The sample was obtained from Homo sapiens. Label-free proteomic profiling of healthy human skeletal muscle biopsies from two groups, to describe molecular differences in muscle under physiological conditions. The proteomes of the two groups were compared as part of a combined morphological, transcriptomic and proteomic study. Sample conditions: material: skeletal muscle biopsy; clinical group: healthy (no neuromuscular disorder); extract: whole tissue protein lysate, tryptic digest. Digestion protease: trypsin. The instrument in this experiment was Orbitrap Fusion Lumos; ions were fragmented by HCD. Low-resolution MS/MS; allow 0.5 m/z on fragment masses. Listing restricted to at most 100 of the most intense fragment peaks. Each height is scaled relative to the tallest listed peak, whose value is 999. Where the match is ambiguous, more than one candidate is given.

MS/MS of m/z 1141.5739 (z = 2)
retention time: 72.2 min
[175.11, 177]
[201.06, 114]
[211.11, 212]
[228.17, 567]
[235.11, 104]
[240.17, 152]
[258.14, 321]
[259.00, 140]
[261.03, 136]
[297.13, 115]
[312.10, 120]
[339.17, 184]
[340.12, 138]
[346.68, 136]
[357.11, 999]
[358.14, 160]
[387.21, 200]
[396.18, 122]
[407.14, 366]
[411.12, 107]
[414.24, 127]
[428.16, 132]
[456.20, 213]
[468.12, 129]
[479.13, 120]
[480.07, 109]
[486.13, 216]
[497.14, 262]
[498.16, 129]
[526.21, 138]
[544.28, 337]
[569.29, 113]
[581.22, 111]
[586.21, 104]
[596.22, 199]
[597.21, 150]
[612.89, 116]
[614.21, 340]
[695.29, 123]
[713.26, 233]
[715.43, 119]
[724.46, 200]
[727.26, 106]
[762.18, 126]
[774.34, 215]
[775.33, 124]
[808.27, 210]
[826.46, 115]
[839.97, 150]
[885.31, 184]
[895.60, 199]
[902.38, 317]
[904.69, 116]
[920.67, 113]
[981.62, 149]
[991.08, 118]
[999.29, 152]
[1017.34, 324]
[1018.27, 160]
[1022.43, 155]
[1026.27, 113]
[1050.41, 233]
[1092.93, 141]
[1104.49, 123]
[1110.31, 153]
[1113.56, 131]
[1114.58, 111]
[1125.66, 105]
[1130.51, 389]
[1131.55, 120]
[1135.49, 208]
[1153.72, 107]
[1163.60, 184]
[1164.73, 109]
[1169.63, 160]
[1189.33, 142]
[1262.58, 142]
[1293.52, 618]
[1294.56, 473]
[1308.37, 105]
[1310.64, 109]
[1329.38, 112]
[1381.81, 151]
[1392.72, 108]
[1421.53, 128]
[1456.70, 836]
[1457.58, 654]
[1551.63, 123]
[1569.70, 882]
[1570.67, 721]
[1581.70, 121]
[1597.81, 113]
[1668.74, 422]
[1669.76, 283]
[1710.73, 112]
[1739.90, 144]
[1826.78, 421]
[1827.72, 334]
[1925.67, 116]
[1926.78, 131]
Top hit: VQEVSAVLYYLDQTEHPYK
Match probability: 0.99
Chemical formula: C105H156N24O33; Calculated mass: 2281.1267 Da; Error: +2.9 ppm; Bonds covered: 14 of 18; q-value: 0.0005; Protein match: Ryanodine receptor 1 (RYR1, P21817); Location: 3596-3614; Organism: Homo sapiens; Precursor neutral mass: 2281.133 Da
Fragment ions: 211.11: b2-NH3, 228.17: b2, 339.17: b3-H2O, 357.11: b3, 358.14: b3 isotope, 407.14: y3, 428.16: a4, 456.20: b4, 526.21: b5-NH3 or y4-H2O, 544.28: y4, 586.21: a6, 596.22: b6-H2O, 614.21: b6, 695.29: b7-H2O, 713.26: b7, 774.34: y6, 775.33: y6 isotope, 826.46: b8, 885.31: y7-NH3, 902.38: y7, 1017.34: y8, 1018.27: y8 isotope, 1130.51: y9, 1131.55: y9 isotope, 1135.49: b10-NH3, 1293.52: y10, 1294.56: y10 isotope, 1456.70: y11, 1457.58: y11 isotope, 1569.70: y12, 1570.67: y12 isotope, 1668.74: y13, 1669.76: y13 isotope, 1739.90: y14, 1826.78: y15, 1827.72: y15 isotope